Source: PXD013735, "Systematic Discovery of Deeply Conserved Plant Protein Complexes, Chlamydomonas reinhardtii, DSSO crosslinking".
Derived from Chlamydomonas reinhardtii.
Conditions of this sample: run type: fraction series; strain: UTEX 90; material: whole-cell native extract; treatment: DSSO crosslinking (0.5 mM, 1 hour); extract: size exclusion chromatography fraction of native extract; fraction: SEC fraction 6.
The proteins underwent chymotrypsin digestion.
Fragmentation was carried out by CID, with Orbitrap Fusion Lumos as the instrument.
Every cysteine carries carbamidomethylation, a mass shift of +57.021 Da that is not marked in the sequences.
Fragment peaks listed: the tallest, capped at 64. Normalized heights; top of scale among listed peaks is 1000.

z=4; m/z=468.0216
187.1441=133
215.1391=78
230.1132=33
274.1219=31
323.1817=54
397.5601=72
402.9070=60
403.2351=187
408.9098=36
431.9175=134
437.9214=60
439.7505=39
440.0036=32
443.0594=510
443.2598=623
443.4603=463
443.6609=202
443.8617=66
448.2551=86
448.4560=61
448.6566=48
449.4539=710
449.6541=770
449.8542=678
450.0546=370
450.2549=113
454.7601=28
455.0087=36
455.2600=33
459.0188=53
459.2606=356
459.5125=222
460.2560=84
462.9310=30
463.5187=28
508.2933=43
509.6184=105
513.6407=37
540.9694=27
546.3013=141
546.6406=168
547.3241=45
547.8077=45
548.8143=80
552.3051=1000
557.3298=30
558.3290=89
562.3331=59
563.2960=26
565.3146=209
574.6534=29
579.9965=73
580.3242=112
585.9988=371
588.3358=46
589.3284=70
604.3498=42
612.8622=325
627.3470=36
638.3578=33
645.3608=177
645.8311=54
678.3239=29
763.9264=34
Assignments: 230.1132 y2 | 459.2606 y4 | 558.3290 y5 | 645.3608 y6 | 323.1817 y6 2+ | 763.9264 y14 2+ | 509.6184 y14 3+ | 585.9988 y16 3+ | 439.7505 y16 4+ | 215.1391 b2 | 548.8143 b10 2+ | 612.8622 b11 2+ | 408.9098 b11 3+ | 437.9214 b12 3+ | 513.6407 b14 3+ | 547.3241 b15 3+ | 627.3470 y6-H2O | 604.3498 b11-NH3 2+ | 187.1441 a2 | 463.5187 parent-H2O 4+ | 440.0036 y16 4+ 13C
Peptide call: ITKGNVRVNNKSVKTPN
Match confidence: 99%
Mods: none; Precursor mass error: -1.0 ppm; Bond coverage: 9 of 16; Termini: one end was not made by the enzyme; Order not shown by the fragments: G4-N10, P16-N17